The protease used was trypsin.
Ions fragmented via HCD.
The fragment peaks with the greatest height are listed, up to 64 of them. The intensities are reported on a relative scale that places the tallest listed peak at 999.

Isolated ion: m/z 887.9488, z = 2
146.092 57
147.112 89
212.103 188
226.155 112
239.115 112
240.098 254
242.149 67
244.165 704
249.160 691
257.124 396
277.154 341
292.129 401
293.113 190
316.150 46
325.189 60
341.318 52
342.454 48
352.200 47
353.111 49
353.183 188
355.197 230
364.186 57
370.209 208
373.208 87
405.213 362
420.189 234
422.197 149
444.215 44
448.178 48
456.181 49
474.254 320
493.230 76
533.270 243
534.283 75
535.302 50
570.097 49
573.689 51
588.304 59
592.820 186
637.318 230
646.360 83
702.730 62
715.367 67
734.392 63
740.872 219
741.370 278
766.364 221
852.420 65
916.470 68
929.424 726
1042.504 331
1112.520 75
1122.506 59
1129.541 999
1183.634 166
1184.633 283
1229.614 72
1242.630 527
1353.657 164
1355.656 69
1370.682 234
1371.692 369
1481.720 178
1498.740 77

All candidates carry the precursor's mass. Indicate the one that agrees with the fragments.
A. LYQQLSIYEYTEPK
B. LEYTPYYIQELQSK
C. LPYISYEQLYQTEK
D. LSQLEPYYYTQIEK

A - LYQQLSIYEYTEPK. The counts of b and y ions that match are 16 for A, 1 for B, 1 for C and 1 for D.

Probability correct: 99%
Peak assignments: 1129.541 -> y9, 929.424 -> y7, 244.165 -> y2, 249.160 -> a2, 1242.630 -> y10, 292.129 -> internal YQ, 257.124 -> internal QQ, 1371.692 -> y11 isotope, 405.213 -> b3, 277.154 -> b2, 1042.504 -> y8, 474.254 -> y4, 741.370 -> y12-H2O^2+ isotope, 533.270 -> b4, 1370.682 -> y11, 420.189 -> internal YQQ, 637.318 -> y5, 355.197 -> y3-H2O, 766.364 -> y6, 740.872 -> y12-H2O^2+, 370.209 -> internal QQL, 293.113 -> internal YE, 1481.720 -> y12-NH3, 1353.657 -> y11-NH3, 226.155 -> y2-H2O, 147.112 -> y1, 373.208 -> y3, 646.360 -> b5, 1498.740 -> y12, 493.230 -> internal SIYE, 1112.520 -> y9-NH3, 242.149 -> internal QL, 364.186 -> internal SIY